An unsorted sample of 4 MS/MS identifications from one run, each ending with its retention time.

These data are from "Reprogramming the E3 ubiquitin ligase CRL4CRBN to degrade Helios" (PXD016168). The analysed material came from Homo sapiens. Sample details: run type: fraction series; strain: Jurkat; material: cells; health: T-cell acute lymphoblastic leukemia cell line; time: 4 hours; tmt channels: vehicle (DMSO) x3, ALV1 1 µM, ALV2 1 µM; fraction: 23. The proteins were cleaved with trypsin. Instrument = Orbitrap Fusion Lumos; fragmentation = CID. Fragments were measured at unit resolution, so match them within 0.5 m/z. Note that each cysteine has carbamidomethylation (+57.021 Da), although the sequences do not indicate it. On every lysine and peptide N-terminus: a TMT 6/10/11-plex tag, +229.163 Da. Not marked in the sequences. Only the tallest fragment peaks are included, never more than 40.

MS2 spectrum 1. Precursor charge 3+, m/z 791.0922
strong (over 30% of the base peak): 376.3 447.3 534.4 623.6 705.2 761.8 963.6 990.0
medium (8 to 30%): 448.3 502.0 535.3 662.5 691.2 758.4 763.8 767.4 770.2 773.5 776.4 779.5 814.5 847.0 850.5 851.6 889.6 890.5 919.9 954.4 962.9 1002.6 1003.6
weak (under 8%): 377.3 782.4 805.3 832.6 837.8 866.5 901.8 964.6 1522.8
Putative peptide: M[Oxidation]EAQALLQDYISTQSAK - very high
Matched peaks: 376.3 y1 +K, 447.3 y2 +A, 534.4 y3 +S, 662.5 y4 +Q, 850.5 y6 +ST, 963.6 y7 +I, 776.4 b5, 889.6 b6 +L, 1002.6 b7 +L, 502.0 b7^2, 623.6 b9^2 +QD, 761.8 b11^2 +YI, 805.3 b12^2 +S, 919.9 b14^2 +TQ, 962.9 b15^2 +S, 832.6 y6-H2O, 758.4 b5-H2O, 705.2 b10^2 or b4, 448.3 y2 iso1, 535.3 y3 iso1, 851.6 y6 iso1, 964.6 y7 iso1
RT (min): 166.6

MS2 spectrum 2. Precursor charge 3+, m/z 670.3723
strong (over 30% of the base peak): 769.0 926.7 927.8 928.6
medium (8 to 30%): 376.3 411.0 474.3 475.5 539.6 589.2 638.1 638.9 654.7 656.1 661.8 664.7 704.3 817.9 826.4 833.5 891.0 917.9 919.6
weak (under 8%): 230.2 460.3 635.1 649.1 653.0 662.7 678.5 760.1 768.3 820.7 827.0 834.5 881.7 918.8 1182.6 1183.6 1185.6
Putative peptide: EDETEVQESKK - very high
Matched peaks: 376.3 y1 +K, 820.7 y3 +SK, 411.0 y3^2, 539.6 y5^2 +QE, 589.2 y6^2 +V, 768.3 y9^2 +ETE, 826.4 y10^2 +D, 474.3 b2 +ED, 704.3 b4 +ET, 833.5 b5 +E, 638.9 b9^2, 817.9 b10^2 +K, 664.7 parent-H2O^3, 834.5 b5 iso1
RT (min): 25.9

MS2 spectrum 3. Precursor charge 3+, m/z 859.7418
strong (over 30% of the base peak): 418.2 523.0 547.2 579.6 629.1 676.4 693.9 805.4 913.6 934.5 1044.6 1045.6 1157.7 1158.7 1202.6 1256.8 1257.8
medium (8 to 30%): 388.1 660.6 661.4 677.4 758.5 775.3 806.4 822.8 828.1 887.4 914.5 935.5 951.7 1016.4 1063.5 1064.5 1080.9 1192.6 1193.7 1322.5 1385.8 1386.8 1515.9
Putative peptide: VIQVDEMIVEEEEEEENER - very high
Matched peaks: 418.2 y3 +NER, 547.2 y4 +E, 676.4 y5 +E, 805.4 y6 +E, 934.5 y7 +E, 1063.5 y8 +E, 1192.6 y9 +E, 661.4 y10^2 +E, 913.6 b6, 1044.6 b7 +M, 523.0 b7^2, 1157.7 b8 +I, 579.6 b8^2, 1256.8 b9 +V, 629.1 b9^2, 1385.8 b10 +E, 822.8 b12^2 +EE, 887.4 b13^2 +E, 951.7 b14^2 +E, 1016.4 b15^2 +E, 1080.9 b16^2 +E, 677.4 y5 iso1, 806.4 y6 iso1, 914.5 b6 iso1, 935.5 y7 iso1, 1158.7 b8 iso1, 1257.8 b9 iso1
RT (min): 163.9

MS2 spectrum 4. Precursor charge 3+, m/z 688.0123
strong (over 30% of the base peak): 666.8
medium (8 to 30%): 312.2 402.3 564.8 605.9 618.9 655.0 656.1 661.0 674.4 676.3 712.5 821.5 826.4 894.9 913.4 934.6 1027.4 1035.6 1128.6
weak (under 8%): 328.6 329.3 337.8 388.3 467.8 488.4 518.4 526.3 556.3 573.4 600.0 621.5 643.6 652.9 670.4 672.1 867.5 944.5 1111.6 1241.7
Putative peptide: VPM[Oxidation]TFITNSNGEVDHR - very high
Matched peaks: 312.2 y2 +HR, 526.3 y4 +VD, 712.5 y6 +GE, 826.4 y7 +N, 913.4 y8 +S, 1027.4 y9 +N, 1128.6 y10 +T, 564.8 y10^2, 1241.7 y11 +I, 621.5 y11^2, 329.3 b1 +V, 573.4 b3 +PM[Oxidation], 674.4 b4 +T, 821.5 b5 +F, 934.6 b6 +I, 467.8 b6^2, 1035.6 b7 +T, 518.4 b7^2, 618.9 b9^2 +NS, 676.3 b10^2 +N, 944.5 b15^2, 1111.6 y10-NH3, 666.8 b10-H2O^2
RT (min): 60.9